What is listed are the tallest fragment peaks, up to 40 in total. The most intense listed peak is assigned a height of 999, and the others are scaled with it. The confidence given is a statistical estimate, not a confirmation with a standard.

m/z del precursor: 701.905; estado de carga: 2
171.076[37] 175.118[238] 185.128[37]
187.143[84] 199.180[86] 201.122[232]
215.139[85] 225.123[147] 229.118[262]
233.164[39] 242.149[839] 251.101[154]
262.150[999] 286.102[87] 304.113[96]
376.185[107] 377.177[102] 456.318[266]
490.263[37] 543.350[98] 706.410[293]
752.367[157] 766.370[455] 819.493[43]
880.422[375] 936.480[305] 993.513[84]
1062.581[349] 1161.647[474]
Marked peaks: 225.123 b_2-NH3 | 242.149 b_2 | 456.318 y_4 | 543.350 y_5 | 706.410 y_6 | 819.493 y_7 | 1062.581 y_9 | 1161.647 y_10
Candidates:
#1 IQVDQIYSPVLK [almost certain, 99%]
Mods: none
Formula: C65H107N15O19
Matched intensity: 38%
Measured neutral mass: 1401.795 Da

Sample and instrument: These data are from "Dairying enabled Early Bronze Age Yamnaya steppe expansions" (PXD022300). Peptides were generated by digestion with trypsin. Instrument for these spectra: Q Exactive HF.